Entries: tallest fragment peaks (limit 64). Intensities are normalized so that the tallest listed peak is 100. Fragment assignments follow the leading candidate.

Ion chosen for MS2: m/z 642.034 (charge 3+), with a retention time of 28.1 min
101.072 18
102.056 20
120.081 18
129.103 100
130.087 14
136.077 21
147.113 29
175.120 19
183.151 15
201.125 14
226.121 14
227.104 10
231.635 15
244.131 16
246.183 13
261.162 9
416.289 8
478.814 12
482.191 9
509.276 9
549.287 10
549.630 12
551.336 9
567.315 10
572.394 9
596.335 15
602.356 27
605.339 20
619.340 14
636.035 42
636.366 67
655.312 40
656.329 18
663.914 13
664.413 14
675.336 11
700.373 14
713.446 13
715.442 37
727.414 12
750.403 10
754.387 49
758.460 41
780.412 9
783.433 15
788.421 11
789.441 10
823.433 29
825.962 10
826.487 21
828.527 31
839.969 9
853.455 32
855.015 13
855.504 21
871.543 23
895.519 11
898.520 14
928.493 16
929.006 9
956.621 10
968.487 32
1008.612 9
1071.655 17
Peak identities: 101.072 is Q immonium, 102.056 is E immonium, 129.103 is y1-H2O, 130.087 is y1-NH3, 147.113 is y1, 227.104 is int PE, 244.131 is int DK, 246.183 is y2, 416.289 is y4, 478.814 is y9++, 596.335 is b11-H2O++, 602.356 is y6, 605.339 is b11++, 636.035 is precursor-H2O+++, 636.366 is precursor-NH3+++, 655.312 is b6, 715.442 is y7, 754.387 is b7, 783.433 is b15++, 828.527 is y8, 839.969 is b16++, 853.455 is b8, 956.621 is y9, 968.487 is b9, 1071.655 is y10
Putative peptide: RQSGPEVVDKLLGEGLVK
Estimated confidence: confident
Modified residues: none; Theoretical neutral mass: 1923.0789 Da; Matched intensity: 55%; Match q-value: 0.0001; Taxon: Acididesulfobacillus acetoxydans; Observed mass: 1923.080 Da; Order not shown by the fragments: R1-E6, G13-E14

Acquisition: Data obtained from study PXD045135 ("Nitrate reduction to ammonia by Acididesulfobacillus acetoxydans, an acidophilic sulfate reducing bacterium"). The sample analysed here came from Acididesulfobacillus acetoxydans. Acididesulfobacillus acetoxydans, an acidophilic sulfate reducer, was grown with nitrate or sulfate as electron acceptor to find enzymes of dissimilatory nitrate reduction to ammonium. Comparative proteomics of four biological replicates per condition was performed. The sample: strain: DSM 29876; material: cells; medium: anoxic basal medium with glycerol and yeast extract; time: mid-exponential phase; treatment: sulfate as electron acceptor (20 mM sulfate). Digestion was done with trypsin. Mass spectrometer: Orbitrap Exploris 480. Fragmentation method: HCD.